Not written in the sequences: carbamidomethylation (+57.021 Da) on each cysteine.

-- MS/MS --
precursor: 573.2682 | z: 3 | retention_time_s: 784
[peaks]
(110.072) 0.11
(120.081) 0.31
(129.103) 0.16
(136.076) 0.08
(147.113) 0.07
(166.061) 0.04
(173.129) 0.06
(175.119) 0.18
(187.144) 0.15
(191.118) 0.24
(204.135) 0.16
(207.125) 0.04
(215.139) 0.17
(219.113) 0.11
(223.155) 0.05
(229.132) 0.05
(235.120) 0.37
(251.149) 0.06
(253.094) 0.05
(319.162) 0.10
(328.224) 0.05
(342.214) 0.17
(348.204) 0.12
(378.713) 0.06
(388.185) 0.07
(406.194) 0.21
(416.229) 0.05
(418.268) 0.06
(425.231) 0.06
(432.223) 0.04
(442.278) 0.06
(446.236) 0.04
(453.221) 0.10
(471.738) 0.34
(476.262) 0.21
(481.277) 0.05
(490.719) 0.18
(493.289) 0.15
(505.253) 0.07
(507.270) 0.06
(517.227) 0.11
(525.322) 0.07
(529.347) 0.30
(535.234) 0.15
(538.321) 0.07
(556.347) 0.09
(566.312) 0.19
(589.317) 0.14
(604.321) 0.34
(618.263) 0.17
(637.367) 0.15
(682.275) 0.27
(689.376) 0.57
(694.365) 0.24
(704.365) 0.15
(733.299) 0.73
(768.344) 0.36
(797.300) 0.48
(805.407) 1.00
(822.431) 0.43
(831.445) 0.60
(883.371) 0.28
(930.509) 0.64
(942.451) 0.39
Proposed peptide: FAPHIQQVDM[+15.9949]ESN[+0.9840]GK (high)
Formula: C73H112N20O26S
Calculated monoisotopic mass: 1716.7777 Da
Precursor error: +2.9 ppm
Bond coverage: 12 of 14
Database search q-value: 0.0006
Annotation: 110.072 (immonium H), 120.081 (immonium F), 129.103 (y1-H2O), 147.113 (y1), 191.118 (a2), 204.135 (y2), 219.113 (b2), 319.162 (y3), 348.204 (internal PHI), 388.185 (y4-H2O), 406.194 (y4), 425.231 (a4), 453.221 (b4), 476.262 (internal PHIQ), 507.270 (internal HIQQ), 517.227 (y5-H2O), 535.234 (y5), 566.312 (b5), 604.321 (internal PHIQQ), 682.275 (y6), 694.365 (b6), 733.299 (y7-CH4SO), 797.300 (y7), 805.407 (b7-NH3), 822.431 (b7)

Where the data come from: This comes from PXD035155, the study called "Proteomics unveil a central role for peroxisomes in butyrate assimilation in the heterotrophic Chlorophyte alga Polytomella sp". Source organism: Polytomella sp. SAG 198.80. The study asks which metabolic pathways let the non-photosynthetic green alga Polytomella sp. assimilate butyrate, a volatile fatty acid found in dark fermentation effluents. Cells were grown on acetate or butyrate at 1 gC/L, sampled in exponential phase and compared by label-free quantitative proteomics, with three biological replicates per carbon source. Sample conditions: strain: SAG 198.80; material: cells; medium: HAP medium with acetate (1 gC/L); time: exponential growth phase. Cleaved with trypsin. Run on Q Exactive HF.